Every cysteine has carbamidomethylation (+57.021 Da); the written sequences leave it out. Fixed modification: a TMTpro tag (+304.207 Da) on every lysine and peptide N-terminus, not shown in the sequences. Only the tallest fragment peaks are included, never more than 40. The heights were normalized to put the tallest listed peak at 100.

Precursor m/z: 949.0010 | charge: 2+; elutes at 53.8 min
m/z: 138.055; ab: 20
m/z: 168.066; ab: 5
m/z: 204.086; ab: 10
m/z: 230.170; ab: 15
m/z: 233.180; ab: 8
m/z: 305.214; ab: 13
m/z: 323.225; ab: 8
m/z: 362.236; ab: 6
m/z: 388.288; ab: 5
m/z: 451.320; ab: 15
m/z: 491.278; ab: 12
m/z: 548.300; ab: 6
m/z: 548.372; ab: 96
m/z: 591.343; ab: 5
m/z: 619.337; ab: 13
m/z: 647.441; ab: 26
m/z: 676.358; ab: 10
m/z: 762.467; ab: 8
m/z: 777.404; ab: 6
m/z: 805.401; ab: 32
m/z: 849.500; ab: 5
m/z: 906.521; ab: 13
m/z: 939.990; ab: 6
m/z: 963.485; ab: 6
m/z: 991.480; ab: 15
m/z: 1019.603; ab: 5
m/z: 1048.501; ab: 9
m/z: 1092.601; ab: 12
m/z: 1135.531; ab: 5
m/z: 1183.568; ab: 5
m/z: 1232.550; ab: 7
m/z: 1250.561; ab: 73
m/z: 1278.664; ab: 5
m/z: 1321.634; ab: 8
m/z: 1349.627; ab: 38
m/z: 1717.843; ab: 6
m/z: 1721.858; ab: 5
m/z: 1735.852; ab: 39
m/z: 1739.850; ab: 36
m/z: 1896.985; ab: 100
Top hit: GEGAGEWGSDVPK (99%)
Error: +0.0 ppm; Bonds covered: 12 of 12; Observed mass: 1895.987 Da
Matched peaks:
| m/z | ion |
|---|---|
| 1896.99 | precursor |
| 548.37 | y2 |
| 1250.56 | b10 |
| 1349.63 | b11 |
| 805.40 | b6 |
| 647.44 | y3 |
| 451.32 | y1 |
| 991.48 | b7 |
| 619.34 | b4 |
| 906.52 | y6 |
| 305.21 | cleaved tag |
| 1092.60 | y7 |
| 491.28 | b2 |
| 676.36 | b5 |
| 1048.50 | b8 |
| 762.47 | y4 |
| 1321.63 | a11 |
| 1232.55 | b10-H2O |
| 939.99 | precursor-H2O^2 |
| 963.49 | a7 |
| 362.24 | b1 |
| 777.40 | a6 |
| 548.30 | b3 |
| 1135.53 | b9 |
| 1278.66 | y9 |
| 591.34 | a4 |
| 849.50 | y5 |

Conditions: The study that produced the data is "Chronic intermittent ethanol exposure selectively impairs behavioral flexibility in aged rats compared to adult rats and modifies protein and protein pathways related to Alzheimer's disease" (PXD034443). The sample derives from Rattus norvegicus. Sample details: material: hippocampus; time: aged (70 weeks old at start); tmt mix: ethanol gavage and water gavage rats; fraction: 16. Cleavage enzyme: trypsin. MS used: Q Exactive HF.